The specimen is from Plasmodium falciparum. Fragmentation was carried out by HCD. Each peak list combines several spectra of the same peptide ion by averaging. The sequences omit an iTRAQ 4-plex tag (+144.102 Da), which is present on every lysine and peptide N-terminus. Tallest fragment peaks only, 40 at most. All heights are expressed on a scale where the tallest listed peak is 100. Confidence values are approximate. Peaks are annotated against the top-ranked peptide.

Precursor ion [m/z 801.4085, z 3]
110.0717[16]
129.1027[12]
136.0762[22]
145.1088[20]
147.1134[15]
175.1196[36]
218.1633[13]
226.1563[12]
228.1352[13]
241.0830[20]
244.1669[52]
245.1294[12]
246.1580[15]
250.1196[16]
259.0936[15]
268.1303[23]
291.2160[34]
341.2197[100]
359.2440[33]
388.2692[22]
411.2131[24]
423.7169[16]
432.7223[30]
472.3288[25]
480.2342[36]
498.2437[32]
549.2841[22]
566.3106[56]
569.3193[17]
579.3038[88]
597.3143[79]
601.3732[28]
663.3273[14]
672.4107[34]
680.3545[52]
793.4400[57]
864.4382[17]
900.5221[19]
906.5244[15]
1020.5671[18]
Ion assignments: 175.1196 -> y(1) +R, 566.3106 -> y(4) +PFF, 680.3545 -> y(5) +N, 793.4400 -> y(6) +I, 906.5244 -> y(7) +L, 1020.5671 -> y(8) +N, 411.2131 -> b(2) +EH, 498.2437 -> b(3) +S, 597.3143 -> b(4) +V, 549.2841 -> y(4)-NH3, 663.3273 -> y(5)-NH3, 480.2342 -> b(3)-H2O, 579.3038 -> b(4)-H2O, 864.4382 -> b(7)-H2O, 432.7223 -> b(7)-H2O^2, 246.1580 -> a(1), 569.3193 -> a(4), 228.1352 -> internal NL, 241.0830 -> internal EE-H2O, 245.1294 -> internal PF, 259.0936 -> internal EE, 341.2197 -> internal NLI, 110.0717 -> H immonium, 145.1088 -> tag ion
Proposed peptides:
1) EHSVPSTIEEENLINPFFR (prob. 0.99)
Mods: only the fixed ones | Molecular formula: C105[13C]3H164N27[15N]O34 | Intensity explained: 68% | Backbone bonds with an ion: 9 of 18